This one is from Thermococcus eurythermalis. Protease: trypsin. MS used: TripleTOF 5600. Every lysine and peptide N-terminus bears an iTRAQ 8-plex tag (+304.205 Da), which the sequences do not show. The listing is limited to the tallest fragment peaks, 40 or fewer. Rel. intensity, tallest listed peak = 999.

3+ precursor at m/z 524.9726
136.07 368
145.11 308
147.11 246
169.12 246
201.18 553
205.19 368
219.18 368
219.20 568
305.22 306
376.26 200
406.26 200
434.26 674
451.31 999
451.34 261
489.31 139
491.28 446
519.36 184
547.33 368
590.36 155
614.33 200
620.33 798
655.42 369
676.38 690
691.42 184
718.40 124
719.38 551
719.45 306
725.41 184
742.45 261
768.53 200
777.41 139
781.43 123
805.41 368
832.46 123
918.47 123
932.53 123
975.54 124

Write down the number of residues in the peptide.
8 amino acid residues.

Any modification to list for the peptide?
None to report.

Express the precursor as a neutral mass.
It is 1571.896 Da, since (m/z − 1.00728) × 3 gives that value.

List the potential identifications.
ELEELGFK
Estimated probability: 0.99
Other possibilities: none in contention

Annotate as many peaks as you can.
451.31: y1 +K, 655.42: y3 +GF, 434.26: b1 +E, 547.33: b2 +L, 676.38: b3 +E, 805.41: b4 +E, 975.54: b6 +LG, 406.26: a1, 519.36: a2, 305.22: tag ion

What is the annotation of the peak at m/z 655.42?
It is y3 at m/z 655.42: the last 3 residues (GFK), charge 1+.